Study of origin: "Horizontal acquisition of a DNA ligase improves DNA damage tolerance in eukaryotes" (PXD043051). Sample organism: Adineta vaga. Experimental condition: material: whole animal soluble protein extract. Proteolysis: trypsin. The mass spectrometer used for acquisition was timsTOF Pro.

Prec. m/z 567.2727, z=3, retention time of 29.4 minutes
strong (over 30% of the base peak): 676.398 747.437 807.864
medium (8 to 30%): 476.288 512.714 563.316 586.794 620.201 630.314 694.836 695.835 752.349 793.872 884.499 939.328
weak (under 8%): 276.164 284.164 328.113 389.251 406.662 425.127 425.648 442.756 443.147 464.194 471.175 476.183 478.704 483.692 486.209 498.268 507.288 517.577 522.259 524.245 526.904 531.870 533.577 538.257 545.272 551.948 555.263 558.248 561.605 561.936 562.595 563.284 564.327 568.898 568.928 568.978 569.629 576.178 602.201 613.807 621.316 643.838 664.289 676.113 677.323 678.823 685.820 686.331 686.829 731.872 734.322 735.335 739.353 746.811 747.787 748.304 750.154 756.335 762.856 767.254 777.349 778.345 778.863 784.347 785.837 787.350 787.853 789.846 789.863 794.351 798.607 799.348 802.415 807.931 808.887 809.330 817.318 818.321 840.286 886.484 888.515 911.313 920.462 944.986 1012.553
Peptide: LT(-h2o)DESC(cam)QHAISSITR (prob. 85%)
PTMs: dehydration on T2 and carbamidomethylation on C6
Elemental formula: C69H114N22O26S
Calculated monoisotopic mass: 1698.7995 Da
Mass error: -1.9 ppm
Explained intensity: 40%
Backbone bonds with an ion: 13 of 14
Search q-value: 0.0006
Neutral mass: 1698.796 Da
Residues the ladder does not order: T14-R15
Peak assignments:
276.164,y2
284.164,a3
328.113,internal T(-h2o)DE
389.251,y3
442.756,y8++
476.288,y4
498.268,y9-NH3++
512.714,b9++
561.605,p-NH3+++
561.936,p-NH3+++ iso1
563.316,y5
586.794,y10++
621.316,y11-H2O++
630.314,y11++
676.398,y6
685.820,y12-H2O++
686.331,y12-NH3++
694.836,y12++
747.437,y7
752.349,y13++
793.872,y14++
884.499,y8
1012.553,y9